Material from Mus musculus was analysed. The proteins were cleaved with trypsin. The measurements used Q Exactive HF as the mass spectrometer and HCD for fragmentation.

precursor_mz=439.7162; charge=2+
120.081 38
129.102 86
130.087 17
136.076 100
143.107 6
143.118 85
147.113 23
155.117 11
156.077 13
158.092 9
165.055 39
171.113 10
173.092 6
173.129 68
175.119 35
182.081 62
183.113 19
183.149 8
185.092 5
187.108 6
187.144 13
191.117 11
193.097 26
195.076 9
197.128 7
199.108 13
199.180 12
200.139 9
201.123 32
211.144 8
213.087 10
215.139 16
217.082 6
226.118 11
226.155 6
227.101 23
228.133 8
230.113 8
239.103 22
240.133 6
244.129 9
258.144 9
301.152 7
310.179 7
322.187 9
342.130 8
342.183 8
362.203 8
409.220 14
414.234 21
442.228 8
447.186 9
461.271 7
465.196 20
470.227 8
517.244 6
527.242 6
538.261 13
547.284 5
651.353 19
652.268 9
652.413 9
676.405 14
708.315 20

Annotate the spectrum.
- 182.081: y1
- 239.103: y2
- 465.196: y4
- 708.315: y6
- 171.113: b2
- 414.234: b4
- 447.186: y4-18
- 199.108: b4-17^2
- 143.118: a2
- 342.130: internal DPE
- 470.227: internal KDPE
- 136.076: imm. Y

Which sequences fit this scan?
GIKDPEGY, strong

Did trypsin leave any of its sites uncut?
Yes: after K3 (1 in all).

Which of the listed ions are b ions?
b2 and b4.

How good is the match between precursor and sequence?
Calc. m/z 439.7164, error -0.3 ppm.

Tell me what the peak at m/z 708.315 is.
m/z: 708.315 | Ion: y6 | Description: the last 6 residues (KDPEGY), charge 1+